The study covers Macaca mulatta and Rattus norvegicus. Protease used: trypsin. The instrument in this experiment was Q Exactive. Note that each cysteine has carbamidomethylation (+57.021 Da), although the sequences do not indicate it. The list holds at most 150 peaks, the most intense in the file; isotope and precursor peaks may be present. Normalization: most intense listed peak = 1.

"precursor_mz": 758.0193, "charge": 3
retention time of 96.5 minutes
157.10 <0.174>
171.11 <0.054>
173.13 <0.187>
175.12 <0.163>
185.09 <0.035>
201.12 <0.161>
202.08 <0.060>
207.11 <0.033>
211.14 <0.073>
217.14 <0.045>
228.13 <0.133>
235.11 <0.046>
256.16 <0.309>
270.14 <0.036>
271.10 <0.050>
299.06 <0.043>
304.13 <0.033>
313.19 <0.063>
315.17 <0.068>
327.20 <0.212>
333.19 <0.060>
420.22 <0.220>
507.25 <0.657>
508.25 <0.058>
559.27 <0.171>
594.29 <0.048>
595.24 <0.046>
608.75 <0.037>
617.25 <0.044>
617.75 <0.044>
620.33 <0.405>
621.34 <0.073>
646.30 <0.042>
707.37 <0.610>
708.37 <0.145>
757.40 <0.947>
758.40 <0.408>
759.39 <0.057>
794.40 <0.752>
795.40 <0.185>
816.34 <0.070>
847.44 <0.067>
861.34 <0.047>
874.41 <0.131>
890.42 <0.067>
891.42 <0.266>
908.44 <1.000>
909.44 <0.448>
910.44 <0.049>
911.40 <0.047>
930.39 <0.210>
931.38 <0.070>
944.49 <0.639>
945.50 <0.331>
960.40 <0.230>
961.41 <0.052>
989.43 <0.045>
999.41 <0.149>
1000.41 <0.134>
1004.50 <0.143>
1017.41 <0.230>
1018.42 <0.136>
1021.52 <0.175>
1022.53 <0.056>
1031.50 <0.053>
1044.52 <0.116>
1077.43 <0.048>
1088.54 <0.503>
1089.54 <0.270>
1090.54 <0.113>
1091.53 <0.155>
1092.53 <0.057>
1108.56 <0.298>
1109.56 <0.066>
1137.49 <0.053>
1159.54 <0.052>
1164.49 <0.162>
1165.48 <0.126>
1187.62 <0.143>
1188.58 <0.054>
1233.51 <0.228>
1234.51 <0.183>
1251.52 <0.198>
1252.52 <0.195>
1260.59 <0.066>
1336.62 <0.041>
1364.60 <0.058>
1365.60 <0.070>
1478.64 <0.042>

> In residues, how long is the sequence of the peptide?
22 residues long.

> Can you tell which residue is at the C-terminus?
Arginine, R.

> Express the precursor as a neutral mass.
With 1.00728 as the proton mass, (m/z − 1.00728) × 3 = 2271.036 Da.

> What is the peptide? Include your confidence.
{"GVSGDRDENSFSLNSSLSSSAR": "99%"}

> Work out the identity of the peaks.
908.44 [y9] | 794.40 [y8] | 507.25 [y5] | 707.37 [y7] | 909.44 [y9 13C] | 620.33 [y6] | 1108.56 [y11] | 891.42 [y9-NH3] | 1017.41 [b10] | 1233.51 [b12-H2O] | 420.22 [y4] | 930.39 [b9] | 1251.52 [b12] | 173.13 [SL-CO internal] | 795.40 [y8 13C] | 1234.51 [b12-H2O 13C] | 1021.52 [y10] | 157.10 [b2] | 175.12 [y1] | 1164.49 [b11] | 201.12 [SL internal] | 1091.53 [y11-NH3] | 999.41 [b10-H2O] | 708.37 [y7 13C] | 1004.50 [y10-NH3] | 1018.42 [b10 13C] | 1000.41 [b10-H2O 13C] | 228.13 [LN internal] | 621.34 [y6 13C] | 931.38 [b9 13C] | 1365.60 [b13 13C] | 816.34 [b8] | 315.17 [SLN internal] | 890.42 [y9-H2O] | 1109.56 [y11 13C] | 202.08 [NS internal] | 333.19 [y3] | 1364.60 [b13] | 508.25 [y5 13C] | 1092.53 [y11-NH3 13C] | 1022.53 [y10 13C] | 910.44 [y9 13C2] | 235.11 [SF internal] | 989.43 [a10] | 1478.64 [b14] | 1336.62 [a13] | 207.11 [SF-CO internal]